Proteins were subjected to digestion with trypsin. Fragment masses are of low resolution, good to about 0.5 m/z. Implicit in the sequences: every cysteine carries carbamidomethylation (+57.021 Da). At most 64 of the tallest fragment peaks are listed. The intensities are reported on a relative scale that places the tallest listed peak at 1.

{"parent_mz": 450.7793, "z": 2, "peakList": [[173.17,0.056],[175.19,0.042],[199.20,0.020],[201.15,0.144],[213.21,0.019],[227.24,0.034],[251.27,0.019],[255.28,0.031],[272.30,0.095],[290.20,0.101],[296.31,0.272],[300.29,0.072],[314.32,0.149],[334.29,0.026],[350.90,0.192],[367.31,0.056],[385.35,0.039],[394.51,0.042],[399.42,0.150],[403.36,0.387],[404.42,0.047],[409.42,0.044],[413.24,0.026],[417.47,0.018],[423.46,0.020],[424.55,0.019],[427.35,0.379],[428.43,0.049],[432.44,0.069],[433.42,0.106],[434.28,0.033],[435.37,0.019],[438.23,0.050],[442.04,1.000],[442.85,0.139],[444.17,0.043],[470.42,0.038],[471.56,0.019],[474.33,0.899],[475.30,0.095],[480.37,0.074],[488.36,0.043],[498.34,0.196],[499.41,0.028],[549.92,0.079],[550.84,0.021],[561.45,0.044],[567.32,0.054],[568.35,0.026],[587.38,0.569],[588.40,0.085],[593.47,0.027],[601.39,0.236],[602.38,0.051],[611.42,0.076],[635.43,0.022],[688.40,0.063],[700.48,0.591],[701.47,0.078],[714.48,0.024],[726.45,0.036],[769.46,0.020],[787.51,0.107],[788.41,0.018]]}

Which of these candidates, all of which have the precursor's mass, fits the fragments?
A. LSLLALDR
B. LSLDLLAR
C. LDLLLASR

Best fit: A
Matched fragment ions of the b and y series: 15 for A, 9 for B and 5 for C.

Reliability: high
Matched peaks: parent-18^2 at 442.04, y4 at 474.33, y6 at 700.48, y5 at 587.38, y3 at 403.36, b4 at 427.35, b3-18 at 296.31, b5 at 498.34, y6^2 at 350.90, b3 at 314.32, b2 at 201.15, y7 at 787.51, y2 at 290.20, y4 M+1 at 475.30, y5 M+1 at 588.40, y6 M+1 at 701.47, b6 at 611.42, b5-18 at 480.37, a2 at 173.17, b4 M+1 at 428.43, y3 M+1 at 404.42, y1 at 175.19, a5 at 470.42, b7 at 726.45, b5 M+1 at 499.41, b6-18 at 593.47, y7-18 at 769.46, y7 M+1 at 788.41